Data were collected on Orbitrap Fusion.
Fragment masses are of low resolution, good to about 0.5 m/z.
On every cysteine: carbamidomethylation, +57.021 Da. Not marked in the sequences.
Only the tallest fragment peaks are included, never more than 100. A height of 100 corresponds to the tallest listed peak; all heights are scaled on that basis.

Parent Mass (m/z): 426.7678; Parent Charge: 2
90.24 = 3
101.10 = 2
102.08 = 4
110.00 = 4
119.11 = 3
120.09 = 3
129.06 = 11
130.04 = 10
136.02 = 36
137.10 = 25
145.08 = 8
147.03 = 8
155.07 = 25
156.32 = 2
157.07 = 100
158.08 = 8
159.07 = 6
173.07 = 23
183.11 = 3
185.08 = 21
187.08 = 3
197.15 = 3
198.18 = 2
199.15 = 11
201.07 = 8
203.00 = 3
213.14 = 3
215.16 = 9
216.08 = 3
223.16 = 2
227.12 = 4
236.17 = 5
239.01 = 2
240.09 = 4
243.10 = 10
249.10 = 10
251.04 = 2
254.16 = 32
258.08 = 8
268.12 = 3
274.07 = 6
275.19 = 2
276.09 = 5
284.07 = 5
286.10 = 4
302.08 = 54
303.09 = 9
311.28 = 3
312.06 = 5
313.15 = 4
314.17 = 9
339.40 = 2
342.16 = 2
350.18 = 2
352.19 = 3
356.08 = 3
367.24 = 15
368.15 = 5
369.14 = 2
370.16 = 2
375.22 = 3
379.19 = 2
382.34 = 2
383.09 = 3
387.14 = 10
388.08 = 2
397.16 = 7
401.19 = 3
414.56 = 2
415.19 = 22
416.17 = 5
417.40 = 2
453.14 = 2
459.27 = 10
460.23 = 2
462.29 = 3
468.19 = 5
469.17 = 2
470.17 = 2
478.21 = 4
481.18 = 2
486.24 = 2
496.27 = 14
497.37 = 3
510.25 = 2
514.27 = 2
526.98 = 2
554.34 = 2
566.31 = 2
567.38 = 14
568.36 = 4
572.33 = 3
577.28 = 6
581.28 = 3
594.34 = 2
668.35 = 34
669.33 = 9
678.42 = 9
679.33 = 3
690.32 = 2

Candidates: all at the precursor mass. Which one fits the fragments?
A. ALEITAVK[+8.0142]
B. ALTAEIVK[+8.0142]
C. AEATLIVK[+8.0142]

B fits best. Compare the matched b and y ions: 5 for A, 11 for B and 6 for C.

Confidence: 0.99
What each peak is:
y1+: 155.07
y2+: 254.16
y3+: 367.24
y4+: 496.27
y5+: 567.38
y6+: 668.35
b2+: 185.08
b3+: 286.10
b5+: 486.24
y2-H2O+: 236.17
y3-NH3+: 350.18
b3-H2O+: 268.12
b5-H2O+: 468.19
b6-H2O+: 581.28
a2+: 157.07
a3+: 258.08
y3+ 13C: 368.15
y4+ 13C: 497.37
y5+ 13C: 568.36
y6+ 13C: 669.33